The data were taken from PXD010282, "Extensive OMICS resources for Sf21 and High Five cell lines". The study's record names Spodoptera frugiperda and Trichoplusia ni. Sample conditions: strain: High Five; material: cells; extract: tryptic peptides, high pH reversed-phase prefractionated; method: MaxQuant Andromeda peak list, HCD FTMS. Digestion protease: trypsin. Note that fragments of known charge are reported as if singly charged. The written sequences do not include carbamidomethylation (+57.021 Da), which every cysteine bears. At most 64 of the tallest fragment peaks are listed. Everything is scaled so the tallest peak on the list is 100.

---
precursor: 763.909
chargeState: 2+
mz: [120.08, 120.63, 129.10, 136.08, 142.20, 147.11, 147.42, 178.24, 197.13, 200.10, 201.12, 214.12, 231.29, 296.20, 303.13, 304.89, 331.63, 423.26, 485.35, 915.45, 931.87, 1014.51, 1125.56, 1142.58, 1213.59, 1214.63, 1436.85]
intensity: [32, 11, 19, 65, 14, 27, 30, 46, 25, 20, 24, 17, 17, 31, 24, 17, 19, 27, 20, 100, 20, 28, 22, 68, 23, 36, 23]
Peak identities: [(147.11, "y1"), (423.26, "y3"), (915.45, "y7"), (1014.51, "y8"), (1142.58, "y9"), (1213.59, "y10"), (201.12, "b2"), (129.10, "y1-H2O"), (1125.56, "y9-NH3"), (296.20, "b3-H2O"), (200.10, "internal AQ"), (136.08, "imm. Y")]
Top hit: LSLAQVYEAEYLK, probability 99%
Mods: none | Elemental formula: C71H111N15O22 | Neutral mass: 1525.803 Da | Residues the ladder does not order: L1-S2, Y7-E10, Y11-L12